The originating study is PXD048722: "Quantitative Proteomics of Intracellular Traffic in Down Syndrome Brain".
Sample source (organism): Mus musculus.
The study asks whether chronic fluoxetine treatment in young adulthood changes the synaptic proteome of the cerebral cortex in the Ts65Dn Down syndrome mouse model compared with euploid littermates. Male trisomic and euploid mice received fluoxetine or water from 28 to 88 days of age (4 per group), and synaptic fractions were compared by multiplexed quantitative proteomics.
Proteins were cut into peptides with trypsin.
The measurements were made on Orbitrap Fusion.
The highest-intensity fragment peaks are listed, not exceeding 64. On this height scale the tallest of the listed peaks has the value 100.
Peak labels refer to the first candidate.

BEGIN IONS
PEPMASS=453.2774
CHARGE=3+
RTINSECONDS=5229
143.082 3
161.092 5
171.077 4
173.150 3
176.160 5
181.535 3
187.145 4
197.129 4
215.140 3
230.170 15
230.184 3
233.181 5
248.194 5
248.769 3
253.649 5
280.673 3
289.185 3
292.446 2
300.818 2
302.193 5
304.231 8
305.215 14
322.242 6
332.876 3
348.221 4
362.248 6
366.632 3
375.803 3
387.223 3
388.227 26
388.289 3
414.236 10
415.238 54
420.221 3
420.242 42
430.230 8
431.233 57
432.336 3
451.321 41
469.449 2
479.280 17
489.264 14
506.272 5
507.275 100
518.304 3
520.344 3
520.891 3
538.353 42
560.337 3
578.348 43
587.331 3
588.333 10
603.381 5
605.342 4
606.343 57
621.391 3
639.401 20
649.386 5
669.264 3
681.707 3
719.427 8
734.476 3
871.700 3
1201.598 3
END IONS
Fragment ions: 451.321 = y1 +K(tmtpro) | 538.353 = y2 +S | 639.401 = y3 +T | 420.242 = b1 +(tmtpro)-D | 507.275 = b2 +S | 606.343 = b3 +V | 719.427 = b4 +L | 520.344 = y2-H2O | 621.391 = y3-H2O | 734.476 = y4-H2O | 489.264 = b2-H2O | 588.333 = b3-H2O | 479.280 = a2 | 578.348 = a3 | 187.145 = int LT-CO | 197.129 = int LT-H2O | 215.140 = int LT | 305.215 = whole tag
Possible peptides: {"(tmtpro)-DSVLTSK(tmtpro)": "confident"}
Modified residues: a TMTpro tag on the N-terminus and a TMTpro tag on K7; Formula: C47[13C]14H106N10[15N]4O19; Monoisotopic mass: 1356.8110 Da; Measured neutral mass: 1356.810 Da; Residues the ladder does not order: none